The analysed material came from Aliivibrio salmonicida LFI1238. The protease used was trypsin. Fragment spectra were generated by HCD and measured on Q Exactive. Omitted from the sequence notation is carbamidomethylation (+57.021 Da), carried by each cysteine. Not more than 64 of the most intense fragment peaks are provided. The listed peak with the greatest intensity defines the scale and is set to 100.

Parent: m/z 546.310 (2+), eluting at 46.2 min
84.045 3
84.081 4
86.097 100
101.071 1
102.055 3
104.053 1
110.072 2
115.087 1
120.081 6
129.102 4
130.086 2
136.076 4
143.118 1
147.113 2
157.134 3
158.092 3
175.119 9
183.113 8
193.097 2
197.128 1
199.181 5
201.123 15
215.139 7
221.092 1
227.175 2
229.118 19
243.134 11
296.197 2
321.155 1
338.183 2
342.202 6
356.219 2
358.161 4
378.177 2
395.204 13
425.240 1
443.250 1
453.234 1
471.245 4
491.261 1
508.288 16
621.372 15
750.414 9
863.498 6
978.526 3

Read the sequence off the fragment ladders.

The neutral mass of the precursor (m/z 546.310, 2+) is 1090.605 Da.

y series, read from the C-terminus, beginning at water plus a proton (19.018):
y1 175.119: +156.101 = R
y2 338.183: +163.064 = Y
y3 395.204: +57.021 = G
y4 508.288: +113.084 = L/I
y5 621.372: +113.084 = L/I
y6 750.414: +129.042 = E
y7 863.498: +113.084 = L/I
y8 978.526: +115.028 = D
Remainder from the last y ion to MH+: 113.09 = L/I

b fragments, read from the N-terminus, starting with one proton (1.007):
b2 229.118: +228.111 = a gap consistent with D + L/I, or E + V, or M + P
b3 342.202: +113.084 = L/I
b4 471.245: +129.043 = E

The peptide matched here is LDLEILGYR; its mass is calculated as 1090.602 Da. Telling L from I takes more than these masses.

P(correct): 0.99
Interpreted peaks: 84.045 = imm. E-H2O, 86.097 = imm. L/I, 102.055 = imm. E, 136.076 = imm. Y, 158.092 = y1-NH3, 175.119 = y1, 193.097 = internal GY-CO, 199.181 = internal IL-CO, 201.123 = a2, 215.139 = internal LE-CO, 221.092 = internal GY, 227.175 = internal IL, 229.118 = b2, 243.134 = internal LE, 321.155 = y2-NH3, 338.183 = y2, 342.202 = b3, 356.219 = internal LEI, 358.161 = internal DLE, 378.177 = y3-NH3, 395.204 = y3, 443.250 = a4, 453.234 = b4-H2O, 471.245 = b4, 491.261 = y4-NH3, 508.288 = y4, 621.372 = y5, 750.414 = y6, 863.498 = y7, 978.526 = y8